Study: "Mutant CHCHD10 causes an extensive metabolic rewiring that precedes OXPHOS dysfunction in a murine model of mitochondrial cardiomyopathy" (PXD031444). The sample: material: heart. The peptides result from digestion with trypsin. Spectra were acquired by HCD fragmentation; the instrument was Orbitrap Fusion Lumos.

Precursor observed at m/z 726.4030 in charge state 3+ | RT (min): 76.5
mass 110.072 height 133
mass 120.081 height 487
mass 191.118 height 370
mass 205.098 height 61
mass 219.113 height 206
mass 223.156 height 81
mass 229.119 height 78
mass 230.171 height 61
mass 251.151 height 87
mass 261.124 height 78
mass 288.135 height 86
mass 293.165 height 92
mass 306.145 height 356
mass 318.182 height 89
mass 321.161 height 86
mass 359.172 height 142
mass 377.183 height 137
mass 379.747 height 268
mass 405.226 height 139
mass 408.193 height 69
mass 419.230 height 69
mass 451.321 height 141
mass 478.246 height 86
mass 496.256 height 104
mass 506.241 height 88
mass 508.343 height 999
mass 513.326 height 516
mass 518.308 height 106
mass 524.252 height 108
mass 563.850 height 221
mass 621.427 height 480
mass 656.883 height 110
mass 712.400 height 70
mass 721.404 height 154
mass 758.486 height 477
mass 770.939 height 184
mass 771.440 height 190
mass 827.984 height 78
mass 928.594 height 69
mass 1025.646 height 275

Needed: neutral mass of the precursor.
The value is 2176.187 Da, the product of (m/z − 1.00728) and 3.

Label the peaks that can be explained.
508.343  y2
513.326  y7^2
120.081  imm F
621.427  y3
758.486  y4
191.118  a2
306.145  internal-FTG
1025.646  y7
379.747  y4^2
563.850  y8^2
219.113  b2
771.440  y12^2 M+1
770.939  y12^2
721.404  y11^2
359.172  b4-H2O
451.321  y1
405.226  internal-PGIH
377.183  b4
110.072  imm H
656.883  y10^2
524.252  b5
518.308  internal-PGIHI
496.256  a5
318.182  internal-GFI
506.241  b5-H2O
251.151  internal-IH
288.135  internal-FTG-H2O
223.156  internal-IH-CO
229.119  internal-VE
712.400  y11-H2O^2
419.230  internal-TGFI
928.594  y6
205.098  internal-GF

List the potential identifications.
AFTGFIVEADTPGIHIGK(+304.21) - very high

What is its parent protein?
Medium-chain specific acyl-CoA dehydrogenase, mitochondrial (Acadm, P45952), residues 218 to 235.

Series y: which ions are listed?
y1, y2, y3, y4, y6, y7, y8, y10, y11 and y12.

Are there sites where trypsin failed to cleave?
No.

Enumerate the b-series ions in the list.
b2, b4 and b5.